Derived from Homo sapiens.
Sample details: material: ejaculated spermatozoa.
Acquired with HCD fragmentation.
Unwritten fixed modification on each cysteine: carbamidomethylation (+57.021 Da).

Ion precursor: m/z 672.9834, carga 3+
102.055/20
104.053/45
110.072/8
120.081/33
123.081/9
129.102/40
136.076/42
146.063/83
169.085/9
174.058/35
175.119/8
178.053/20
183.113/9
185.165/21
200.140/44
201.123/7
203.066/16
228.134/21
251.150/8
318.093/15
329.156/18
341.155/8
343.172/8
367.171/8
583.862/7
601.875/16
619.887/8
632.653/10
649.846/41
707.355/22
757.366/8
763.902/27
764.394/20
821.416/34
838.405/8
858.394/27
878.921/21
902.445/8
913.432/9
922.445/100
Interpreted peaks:
  649.846 y10(2+)
  707.355 y11(2+)
  763.902 y12(2+)
  821.416 y13(2+)
  878.921 y14(2+)
  922.445 y15(2+)
  174.058 b1
  129.102 y1-18
  913.432 y15-18(2+)
  146.063 a1
  203.066 int(SD)
  318.093 int(SDD)
  104.053 M immonium
  110.072 H immonium
Likeliest peptide: (+42.01)-MSDDIDWLRSHRGVCK - probable
Modifications: acetylation on the N-terminus; Calculated monoisotopic mass: 2015.9306 Da; Matched intensity: 55%; Bond coverage: 6 of 15; From protein: A-kinase anchor protein 4 (AKAP4, Q5JQC9); Protein positions: 10-25; Taxon: Homo sapiens; Observed mass: 2015.928 Da